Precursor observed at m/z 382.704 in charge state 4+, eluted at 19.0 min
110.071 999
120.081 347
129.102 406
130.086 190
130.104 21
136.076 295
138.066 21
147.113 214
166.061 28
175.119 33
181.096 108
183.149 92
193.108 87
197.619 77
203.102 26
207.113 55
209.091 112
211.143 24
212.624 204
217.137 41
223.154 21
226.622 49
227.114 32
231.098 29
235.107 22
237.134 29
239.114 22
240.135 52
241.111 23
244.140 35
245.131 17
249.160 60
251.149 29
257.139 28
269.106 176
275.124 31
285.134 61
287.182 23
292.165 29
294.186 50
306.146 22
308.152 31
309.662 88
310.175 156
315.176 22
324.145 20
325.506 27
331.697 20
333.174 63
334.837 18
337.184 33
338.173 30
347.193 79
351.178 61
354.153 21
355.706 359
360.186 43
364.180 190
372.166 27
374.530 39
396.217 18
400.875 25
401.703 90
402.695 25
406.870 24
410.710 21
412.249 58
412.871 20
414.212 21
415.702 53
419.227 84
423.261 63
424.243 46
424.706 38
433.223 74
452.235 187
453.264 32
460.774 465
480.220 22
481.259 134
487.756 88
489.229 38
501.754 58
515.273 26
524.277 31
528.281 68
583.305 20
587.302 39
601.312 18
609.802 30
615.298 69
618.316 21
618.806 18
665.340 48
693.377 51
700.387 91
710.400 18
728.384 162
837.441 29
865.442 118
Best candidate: HMIVHTEEKLYK
Estimated confidence: confident, 99%
PTMs: none | Elemental formula: C69H110N18O19S | Intensity explained: 42% | Backbone bonds with an ion: 9 of 11 | Precursor neutral mass: 1526.787 Da
Ion assignments:
147.113: y1
310.175: y2
423.261: y3
524.277: y8++
269.106: b2
481.259: b4
618.316: b5
309.662: b5++
360.186: b6++
424.706: b7++
489.229: b8++
129.102: y1-H2O
130.086: y1-NH3
292.165: y2-H2O
331.697: y5-H2O++
396.217: y6-H2O++
515.273: y8-H2O++
364.180: b3-H2O
351.178: b6-H2O++
415.702: b7-H2O++
480.220: b8-H2O++
241.111: a2
453.264: a4
110.071: Imm-H
136.076: Imm-Y
130.104: y1-H2O isotope
Likely interfering peptide: SRAHYLHHFSFK, 4+, precursor 383.20. Ions: b2 244.140, b3 315.176, b4 452.235, y4 528.281, b5 615.298, y5 665.340, b6 728.384, b7 865.442

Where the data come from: Sample details: run type: standard. Precursors were fragmented using HCD. Source: synthetic peptides.